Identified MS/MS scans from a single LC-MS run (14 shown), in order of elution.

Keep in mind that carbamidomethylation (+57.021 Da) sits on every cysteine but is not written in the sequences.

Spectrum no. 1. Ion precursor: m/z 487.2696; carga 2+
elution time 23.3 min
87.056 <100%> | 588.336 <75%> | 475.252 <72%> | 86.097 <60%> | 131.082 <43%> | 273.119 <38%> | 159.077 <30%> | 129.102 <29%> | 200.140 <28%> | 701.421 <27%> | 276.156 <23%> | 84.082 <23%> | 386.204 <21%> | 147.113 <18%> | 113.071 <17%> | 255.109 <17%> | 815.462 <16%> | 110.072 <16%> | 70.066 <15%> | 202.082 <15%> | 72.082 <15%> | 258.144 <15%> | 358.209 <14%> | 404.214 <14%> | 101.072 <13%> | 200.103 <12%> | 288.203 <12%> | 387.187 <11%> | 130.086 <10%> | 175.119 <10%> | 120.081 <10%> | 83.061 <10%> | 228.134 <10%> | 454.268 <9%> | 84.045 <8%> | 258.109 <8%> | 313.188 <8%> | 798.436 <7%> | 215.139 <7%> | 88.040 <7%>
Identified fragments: E-H2O immonium = 84.045, K-NH3 immonium = 84.082, L/I immonium = 86.097, N immonium = 87.056, Q immonium = 101.072, y1-H2O = 129.102, y1-NH3 = 130.086, a2 = 131.082, y1 = 147.113, b2 = 159.077, int AQ = 200.103, int NL-CO = 200.140, int SN = 202.082, int NL = 228.134, b3-H2O = 255.109, int QE = 258.109, y2-H2O = 258.144, b3 = 273.119, y2 = 276.156, int LAQ = 313.188, a4 = 358.209, b4 = 386.204, y3-NH3 = 387.187, y3 = 404.214, y4 = 475.252, y5 = 588.336, y6 = 701.421, y7-NH3 = 798.436, y7 = 815.462
Suggested sequence: ASNLLAQEK [very strong, 99%]

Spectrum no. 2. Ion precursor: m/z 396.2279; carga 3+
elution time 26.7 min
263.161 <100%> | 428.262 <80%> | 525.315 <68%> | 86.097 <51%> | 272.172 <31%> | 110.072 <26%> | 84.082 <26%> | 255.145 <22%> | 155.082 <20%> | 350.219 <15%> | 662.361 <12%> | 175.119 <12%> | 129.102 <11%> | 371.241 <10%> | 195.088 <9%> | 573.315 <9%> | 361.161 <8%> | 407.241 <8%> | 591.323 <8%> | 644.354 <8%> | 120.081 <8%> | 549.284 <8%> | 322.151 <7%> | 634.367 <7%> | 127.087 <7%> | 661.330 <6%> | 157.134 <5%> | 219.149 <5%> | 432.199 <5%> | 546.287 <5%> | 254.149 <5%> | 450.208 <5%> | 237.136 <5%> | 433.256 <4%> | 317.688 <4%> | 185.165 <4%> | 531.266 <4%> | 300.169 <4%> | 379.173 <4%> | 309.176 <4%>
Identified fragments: L/I immonium = 86.097, H immonium = 110.072, int GP-CO = 127.087, int GP = 155.082, y1 = 175.119, a2 = 185.165, int HG = 195.088, int VH = 237.136, int PGV = 254.149, y2-NH3 = 255.145, y5²⁺ = 263.161, y2 = 272.172, b3 = 350.219, y3 = 371.241, int HGPS = 379.173, b4 = 407.241, y4 = 428.262, y5 = 525.315, b6-H2O = 573.315, b6 = 591.323, a7 = 634.367, b7-H2O = 644.354, b7 = 662.361
Suggested sequence: LVHGPSAPGVPR [very strong, 99%]

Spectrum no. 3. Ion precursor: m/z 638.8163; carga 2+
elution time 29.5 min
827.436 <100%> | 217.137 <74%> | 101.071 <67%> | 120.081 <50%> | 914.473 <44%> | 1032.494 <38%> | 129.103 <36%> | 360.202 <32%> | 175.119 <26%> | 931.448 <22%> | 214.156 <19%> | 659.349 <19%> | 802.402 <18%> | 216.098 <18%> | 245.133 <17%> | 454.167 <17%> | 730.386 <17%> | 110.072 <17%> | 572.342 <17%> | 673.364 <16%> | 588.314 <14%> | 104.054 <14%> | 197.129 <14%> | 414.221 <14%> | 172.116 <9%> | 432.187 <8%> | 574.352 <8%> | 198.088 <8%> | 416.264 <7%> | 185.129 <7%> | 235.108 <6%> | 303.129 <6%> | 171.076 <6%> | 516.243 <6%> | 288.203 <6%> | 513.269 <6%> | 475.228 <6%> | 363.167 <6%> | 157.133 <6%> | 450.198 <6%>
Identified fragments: Q immonium = 101.071, F immonium = 120.081, int AL-CO = 157.133, y1 = 175.119, int AL = 185.129, int SQ-H2O = 198.088, int SQ = 216.098, b2 = 235.108, int SQS = 303.129, y3 = 360.202, b3 = 363.167, y8²⁺ = 414.221, b4-H2O = 432.187, b4 = 450.198, y4 = 475.228, y5 = 588.314, y6 = 659.349, y7 = 730.386, b8 = 802.402, y8 = 827.436, y9 = 914.473
Suggested sequence: FSQSPAALDQGR [very strong, 99%]

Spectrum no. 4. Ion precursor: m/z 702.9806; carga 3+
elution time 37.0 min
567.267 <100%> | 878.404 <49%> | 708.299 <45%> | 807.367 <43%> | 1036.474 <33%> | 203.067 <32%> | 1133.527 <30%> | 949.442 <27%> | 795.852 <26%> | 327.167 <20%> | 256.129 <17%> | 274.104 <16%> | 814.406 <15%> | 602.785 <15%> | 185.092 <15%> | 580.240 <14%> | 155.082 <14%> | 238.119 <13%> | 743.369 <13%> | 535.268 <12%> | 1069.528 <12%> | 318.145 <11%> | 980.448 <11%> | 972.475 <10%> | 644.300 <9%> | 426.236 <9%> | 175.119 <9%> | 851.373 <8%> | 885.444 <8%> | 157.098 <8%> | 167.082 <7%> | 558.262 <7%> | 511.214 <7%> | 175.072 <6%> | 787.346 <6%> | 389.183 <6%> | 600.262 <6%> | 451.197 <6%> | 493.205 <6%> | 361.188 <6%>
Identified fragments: b2 = 155.082, y1 = 175.119, b3 = 318.145, a4 = 361.188, b4 = 389.183, y14-NH3²⁺ = 787.346, y14²⁺ = 795.852, y15-NH3²⁺ = 851.373, y9 = 980.448
Suggested sequence: GPYAQPFDNHGTQMTEGTR [strong, 90%]
Probably mixed in: SDAPSAAVQEM[Oxidation]ER [z=2] - b2 = 203.067, b3 = 274.104, y3 = 451.197, y4 = 580.240, b7 = 600.262, y5 = 708.299, y6 = 807.367, y7 = 878.404, y8 = 949.442, y9 = 1036.474, y10 = 1133.527

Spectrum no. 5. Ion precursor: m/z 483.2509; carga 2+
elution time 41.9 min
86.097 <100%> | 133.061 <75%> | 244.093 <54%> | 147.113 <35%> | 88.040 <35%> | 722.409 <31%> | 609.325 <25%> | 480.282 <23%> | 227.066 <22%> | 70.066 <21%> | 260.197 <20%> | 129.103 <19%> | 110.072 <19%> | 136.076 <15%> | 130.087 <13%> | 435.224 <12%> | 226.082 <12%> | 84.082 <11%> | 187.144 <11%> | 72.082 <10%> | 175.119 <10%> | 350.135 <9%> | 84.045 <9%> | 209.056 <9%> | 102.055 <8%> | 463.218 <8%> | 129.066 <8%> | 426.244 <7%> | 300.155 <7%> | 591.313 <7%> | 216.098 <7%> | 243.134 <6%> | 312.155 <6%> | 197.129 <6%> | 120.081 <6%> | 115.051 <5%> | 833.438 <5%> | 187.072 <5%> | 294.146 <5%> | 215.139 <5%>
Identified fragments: E-H2O immonium = 84.045, K-NH3 immonium = 84.082, L/I immonium = 86.097, a1 = 88.040, E immonium = 102.055, y1-H2O = 129.103, y1-NH3 = 130.087, Y immonium = 136.076, y1 = 147.113, int EG = 187.072, int LE-CO = 215.139, a2 = 216.098, b2-H2O = 226.082, b2-NH3 = 227.066, int LE = 243.134, b2 = 244.093, y2 = 260.197, int LEG = 300.155, int EGY = 350.135, int LEGY = 463.218, y4 = 480.282, y5-H2O = 591.313, y5 = 609.325, y6 = 722.409, y7-NH3 = 833.438
Suggested sequence: DQLEGYIK [very strong, 99%]

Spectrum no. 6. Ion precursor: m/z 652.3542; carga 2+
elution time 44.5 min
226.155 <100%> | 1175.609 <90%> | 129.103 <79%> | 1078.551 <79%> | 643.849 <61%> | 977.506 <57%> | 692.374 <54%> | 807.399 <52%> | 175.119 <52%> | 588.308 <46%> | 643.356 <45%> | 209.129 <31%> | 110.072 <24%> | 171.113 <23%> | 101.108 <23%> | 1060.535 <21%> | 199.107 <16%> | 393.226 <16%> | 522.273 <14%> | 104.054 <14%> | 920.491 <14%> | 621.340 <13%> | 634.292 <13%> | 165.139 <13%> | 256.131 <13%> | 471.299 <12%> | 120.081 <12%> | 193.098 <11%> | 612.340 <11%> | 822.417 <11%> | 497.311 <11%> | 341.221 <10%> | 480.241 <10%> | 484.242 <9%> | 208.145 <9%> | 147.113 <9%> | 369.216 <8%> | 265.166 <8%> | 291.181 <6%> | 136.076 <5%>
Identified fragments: a1 = 101.108, F immonium = 120.081, int GI = 171.113, y1 = 175.119, int PT = 199.107, b2-H2O = 208.145, b2-NH3 = 209.129, b2 = 226.155, int PTG = 256.131, int PTGI = 369.216, y3 = 393.226, int PTGID = 484.242, b5 = 497.311, y4 = 522.273, y11²⁺ = 588.308, b6 = 612.340, y5 = 621.340, precursor-H2O²⁺ = 643.356, precursor-NH3²⁺ = 643.849, y6 = 692.374, y7 = 807.399, y8 = 920.491, y9 = 977.506, y10-H2O = 1060.535, y10 = 1078.551, y11 = 1175.609
Suggested sequence: KPTGIDAVEFAR [very strong, 99%]

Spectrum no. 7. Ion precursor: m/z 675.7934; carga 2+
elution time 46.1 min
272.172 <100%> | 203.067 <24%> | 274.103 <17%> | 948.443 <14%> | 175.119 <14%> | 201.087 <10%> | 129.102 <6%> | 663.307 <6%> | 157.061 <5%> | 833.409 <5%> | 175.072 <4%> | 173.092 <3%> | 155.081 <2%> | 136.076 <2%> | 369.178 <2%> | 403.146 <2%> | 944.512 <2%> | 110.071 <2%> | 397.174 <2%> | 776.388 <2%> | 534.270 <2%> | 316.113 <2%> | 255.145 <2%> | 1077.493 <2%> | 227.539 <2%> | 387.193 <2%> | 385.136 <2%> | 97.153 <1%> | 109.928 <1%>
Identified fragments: int AE-CO = 173.092, a2 = 175.072, y1 = 175.119, int AE = 201.087, b2 = 203.067, y2-NH3 = 255.145, y2 = 272.172, b3 = 274.103, int DAE = 316.113, b4-H2O = 385.136, y3 = 387.193, b4 = 403.146, y4 = 534.270, y5 = 663.307, y6 = 776.388, y7 = 833.409, y8 = 948.443, y9 = 1077.493
Suggested sequence: SDAEDGLEFDPR [very strong, 99%]

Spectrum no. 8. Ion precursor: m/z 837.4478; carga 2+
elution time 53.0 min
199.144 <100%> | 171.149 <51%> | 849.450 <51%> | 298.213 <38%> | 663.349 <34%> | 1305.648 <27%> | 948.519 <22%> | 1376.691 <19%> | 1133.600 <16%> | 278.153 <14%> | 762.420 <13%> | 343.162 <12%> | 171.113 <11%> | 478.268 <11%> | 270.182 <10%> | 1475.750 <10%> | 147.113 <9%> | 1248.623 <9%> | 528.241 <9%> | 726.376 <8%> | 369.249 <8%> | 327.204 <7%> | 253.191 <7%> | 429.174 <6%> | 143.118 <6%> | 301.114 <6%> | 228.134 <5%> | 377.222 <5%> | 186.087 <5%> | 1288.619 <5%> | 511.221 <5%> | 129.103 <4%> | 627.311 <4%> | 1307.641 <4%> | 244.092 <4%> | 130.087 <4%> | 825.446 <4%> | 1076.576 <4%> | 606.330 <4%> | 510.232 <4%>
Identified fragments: y1-H2O = 129.103, y1-NH3 = 130.087, int VA-CO = 143.118, y1 = 147.113, int VA = 171.113, a2 = 171.149, int GQ = 186.087, b2 = 199.144, int QV = 228.134, int AGD = 244.092, int VVA = 270.182, y2 = 278.153, b3 = 298.213, int DGQ = 301.114, int VVAG = 327.204, int VAGD = 343.162, b4 = 369.249, y3 = 377.222, y4 = 478.268, y5 = 606.330, y6 = 663.349, b8 = 726.376, y7 = 762.420, b9 = 825.446, y8 = 849.450, y9 = 948.519, y10 = 1076.576, y11 = 1133.600, y12 = 1248.623, y13-NH3 = 1288.619, y13 = 1305.648, y14 = 1376.691, y15 = 1475.750
Suggested sequence: VVVAGDGQVSVGQTVMK [very strong, 99%]

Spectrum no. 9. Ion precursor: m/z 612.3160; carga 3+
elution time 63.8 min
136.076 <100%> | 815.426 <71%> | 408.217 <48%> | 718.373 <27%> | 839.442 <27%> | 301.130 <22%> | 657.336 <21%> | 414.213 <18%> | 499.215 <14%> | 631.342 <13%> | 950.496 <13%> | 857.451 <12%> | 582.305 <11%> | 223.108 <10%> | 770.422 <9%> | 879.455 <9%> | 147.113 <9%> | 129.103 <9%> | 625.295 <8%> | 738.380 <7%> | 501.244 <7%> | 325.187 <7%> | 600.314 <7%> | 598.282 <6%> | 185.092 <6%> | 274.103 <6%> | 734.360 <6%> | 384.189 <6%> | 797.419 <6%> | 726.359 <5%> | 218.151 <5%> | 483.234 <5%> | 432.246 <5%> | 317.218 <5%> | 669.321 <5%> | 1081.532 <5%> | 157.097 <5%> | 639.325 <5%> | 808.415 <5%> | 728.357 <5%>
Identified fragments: y1-H2O = 129.103, Y immonium = 136.076, y1 = 147.113, int VG = 157.097, int PS = 185.092, y2 = 218.151, b2 = 301.130, y3 = 317.218, int PSAQ = 384.189, y8²⁺ = 408.217, b3 = 414.213, y4 = 432.246, b4-H2O = 483.234, int PSAQD = 499.215, b4 = 501.244, b5-H2O = 582.305, int PSAQDV = 598.282, b5 = 600.314, y6 = 631.342, b6-H2O = 639.325, b6 = 657.336, y7 = 718.373, b7 = 770.422, y8-H2O = 797.419, y8 = 815.426, b8-H2O = 839.442, b8 = 857.451
Suggested sequence: YHLSVGISYPSAQDVAK [very strong, 99%]
Probably mixed in: QGAITGDLMAAEEFKQK [z=3] - y6 = 808.415, y7 = 879.455, y8 = 950.496, y9 = 1081.532

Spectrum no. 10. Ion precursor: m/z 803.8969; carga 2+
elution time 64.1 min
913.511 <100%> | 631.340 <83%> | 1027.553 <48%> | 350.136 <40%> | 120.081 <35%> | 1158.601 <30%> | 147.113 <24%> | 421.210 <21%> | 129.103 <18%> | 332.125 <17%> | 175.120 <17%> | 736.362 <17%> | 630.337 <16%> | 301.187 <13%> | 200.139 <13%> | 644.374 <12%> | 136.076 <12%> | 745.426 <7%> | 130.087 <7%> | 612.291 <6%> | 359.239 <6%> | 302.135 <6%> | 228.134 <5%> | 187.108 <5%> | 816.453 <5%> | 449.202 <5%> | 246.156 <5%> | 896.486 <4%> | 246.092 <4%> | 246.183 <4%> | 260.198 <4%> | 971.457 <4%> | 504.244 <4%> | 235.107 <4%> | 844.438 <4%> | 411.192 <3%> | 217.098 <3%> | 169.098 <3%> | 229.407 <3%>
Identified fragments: F immonium = 120.081, int PA = 169.098, y1 = 175.120, b2-H2O = 217.098, b2 = 235.107, int MN = 246.092, y2 = 246.156, int SDV = 302.135, b3-H2O = 332.125, b3 = 350.136, y3 = 359.239, a4 = 421.210, b4 = 449.202, y6 = 644.374, y7 = 745.426, y8 = 816.453, y9-NH3 = 896.486, y9 = 913.511, y10 = 1027.553, y11 = 1158.601
Suggested sequence: FSDVMNPATGEVIAR [very strong, 99%]

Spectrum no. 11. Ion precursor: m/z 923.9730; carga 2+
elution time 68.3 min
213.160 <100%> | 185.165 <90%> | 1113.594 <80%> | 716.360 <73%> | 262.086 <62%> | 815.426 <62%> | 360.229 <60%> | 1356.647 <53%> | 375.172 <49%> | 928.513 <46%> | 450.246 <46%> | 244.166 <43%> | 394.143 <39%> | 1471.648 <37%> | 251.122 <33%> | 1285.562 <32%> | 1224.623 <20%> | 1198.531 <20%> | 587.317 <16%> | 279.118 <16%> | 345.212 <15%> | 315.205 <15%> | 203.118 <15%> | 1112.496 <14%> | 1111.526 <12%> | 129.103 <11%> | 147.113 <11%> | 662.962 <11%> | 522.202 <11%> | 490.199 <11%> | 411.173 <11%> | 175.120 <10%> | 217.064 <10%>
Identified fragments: y1-H2O = 129.103, y1 = 147.113, a2 = 185.165, b2 = 213.160, y2 = 244.166, int FM-CO = 251.122, int FM = 279.118, y3 = 345.212, b3 = 360.229, int FMD = 394.143, int FMDQ = 522.202, y5 = 587.317, y6 = 716.360, y7 = 815.426, y8 = 928.513, y10 = 1113.594, y11-NH3 = 1224.623
Suggested sequence: VIFMDQGQIVEQNTPK [very strong, 99%]

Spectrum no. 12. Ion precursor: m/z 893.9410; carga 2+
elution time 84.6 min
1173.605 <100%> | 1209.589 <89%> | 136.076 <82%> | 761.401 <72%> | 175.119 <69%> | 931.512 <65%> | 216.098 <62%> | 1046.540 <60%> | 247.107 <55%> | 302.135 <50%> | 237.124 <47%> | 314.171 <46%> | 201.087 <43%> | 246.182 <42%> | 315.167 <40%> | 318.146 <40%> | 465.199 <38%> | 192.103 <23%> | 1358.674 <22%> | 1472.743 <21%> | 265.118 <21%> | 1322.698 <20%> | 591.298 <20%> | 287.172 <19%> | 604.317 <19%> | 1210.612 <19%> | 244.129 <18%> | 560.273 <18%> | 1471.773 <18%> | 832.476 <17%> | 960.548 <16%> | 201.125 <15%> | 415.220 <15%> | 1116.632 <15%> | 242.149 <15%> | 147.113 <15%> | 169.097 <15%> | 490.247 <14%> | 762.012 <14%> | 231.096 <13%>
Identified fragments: Y immonium = 136.076, y1 = 147.113, int AE = 201.087, int TE = 231.096, a2 = 237.124, y2 = 246.182, b2-H2O = 247.107, b2 = 265.118, int TAE = 302.135, int AEL = 314.171, b3-H2O = 318.146, int TAEL = 415.220, b4 = 465.199, y4 = 490.247, b5-H2O = 560.273, y5 = 591.298, y7 = 761.401, y9 = 931.512, y10 = 1046.540, y11 = 1209.589, y12 = 1322.698
Suggested sequence: YTAELYDGIGLTEDVK [very strong, 99%]

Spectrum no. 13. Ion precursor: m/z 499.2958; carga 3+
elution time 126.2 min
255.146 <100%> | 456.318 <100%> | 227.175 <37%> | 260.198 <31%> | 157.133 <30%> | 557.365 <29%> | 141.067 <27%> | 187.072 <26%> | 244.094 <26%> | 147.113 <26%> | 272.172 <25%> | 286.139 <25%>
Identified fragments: y1 = 147.113, b2 = 187.072, int LL = 227.175, int DAG = 244.094, y2 = 260.198, int GDL = 286.139, y4 = 456.318, y5 = 557.365
Suggested sequence: ADAGDLVALLTPVIK [strong, 90%]

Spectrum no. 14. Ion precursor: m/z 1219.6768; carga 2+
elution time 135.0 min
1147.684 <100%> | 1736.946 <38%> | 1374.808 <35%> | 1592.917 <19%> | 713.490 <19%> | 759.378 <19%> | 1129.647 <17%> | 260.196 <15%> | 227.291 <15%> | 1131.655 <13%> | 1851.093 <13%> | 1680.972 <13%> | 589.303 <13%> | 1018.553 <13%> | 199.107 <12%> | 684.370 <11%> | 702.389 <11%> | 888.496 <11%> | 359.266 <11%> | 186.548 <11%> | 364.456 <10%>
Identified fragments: b2 = 199.107, y2 = 260.196, y3 = 359.266, b6 = 589.303, b7-H2O = 684.370, b7 = 702.389, y7 = 713.490, y11 = 1147.684, y13 = 1374.808, y15 = 1592.917, y17 = 1736.946
Suggested sequence: TPVGSFLGSFANLPAHELGAIVLK [strong, 90%]

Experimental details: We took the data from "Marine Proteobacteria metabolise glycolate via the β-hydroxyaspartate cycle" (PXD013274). The analysed material came from Paracoccus denitrificans PD1222. Sample details: strain: PD1222; material: cells; time: mid-exponential phase; extract: SDS lysate, tryptic peptides (SP3). For digestion, trypsin was used. The data come from Q Exactive.